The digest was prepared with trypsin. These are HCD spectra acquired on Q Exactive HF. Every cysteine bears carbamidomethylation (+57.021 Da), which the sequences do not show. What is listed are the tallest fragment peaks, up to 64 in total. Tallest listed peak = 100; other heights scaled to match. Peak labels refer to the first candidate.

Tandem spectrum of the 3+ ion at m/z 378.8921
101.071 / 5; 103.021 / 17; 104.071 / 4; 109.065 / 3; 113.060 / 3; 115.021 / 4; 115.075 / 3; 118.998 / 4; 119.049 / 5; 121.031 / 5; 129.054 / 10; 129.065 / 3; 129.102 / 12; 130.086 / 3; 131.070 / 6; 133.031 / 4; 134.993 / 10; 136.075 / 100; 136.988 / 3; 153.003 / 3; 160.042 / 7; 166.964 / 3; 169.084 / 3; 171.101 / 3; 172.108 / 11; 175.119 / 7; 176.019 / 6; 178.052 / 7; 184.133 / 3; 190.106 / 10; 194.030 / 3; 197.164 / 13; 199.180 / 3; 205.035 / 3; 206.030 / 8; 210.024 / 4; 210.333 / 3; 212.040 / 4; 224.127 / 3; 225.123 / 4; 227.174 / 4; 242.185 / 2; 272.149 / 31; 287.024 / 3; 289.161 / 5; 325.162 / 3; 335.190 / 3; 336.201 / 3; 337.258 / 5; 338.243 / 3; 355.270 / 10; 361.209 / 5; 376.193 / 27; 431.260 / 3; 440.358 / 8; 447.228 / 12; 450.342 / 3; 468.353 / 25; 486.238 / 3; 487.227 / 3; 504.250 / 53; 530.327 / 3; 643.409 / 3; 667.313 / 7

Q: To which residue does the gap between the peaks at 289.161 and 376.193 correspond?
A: Observed difference: 87.032. Matching residue: serine (S). Residue mass: 87.032.

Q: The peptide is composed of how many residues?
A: Peptide length = 10 residues.

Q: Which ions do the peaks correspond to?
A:
- 175.119: y1 +R
- 289.161: y2 +N
- 376.193: y3 +S
- 447.228: y4 +A
- 504.250: y5 +G
- 667.313: y6 +Y
- 242.185: b2 +KL
- 355.270: b3 +L
- 468.353: b4 +I
- 486.238: y5-18
- 487.227: y5-17
- 337.258: b3-18
- 338.243: b3-17
- 450.342: b4-18
- 440.358: a4
- 101.071: GA-28 internal
- 129.065: GA internal
- 199.180: LL-28 internal
- 227.174: LL internal
- 136.075: imm. Y

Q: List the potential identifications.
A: KLLIYGASNR
Match confidence: confident
Lower-ranked matches: -

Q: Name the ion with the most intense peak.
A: You are looking at imm. Y at m/z 136.075, which corresponds to the immonium ion of tyrosine.

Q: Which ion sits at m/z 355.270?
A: Ion b3 is the peak at m/z 355.270: the first 3 residues (KLL), charge 1+.

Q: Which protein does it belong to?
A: Ig kappa chain V-V region MOPC 21 (P01634), residues 74 to 83; the same sequence is also encoded elsewhere (other genes: 5).

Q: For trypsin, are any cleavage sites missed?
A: n = 1; after K1.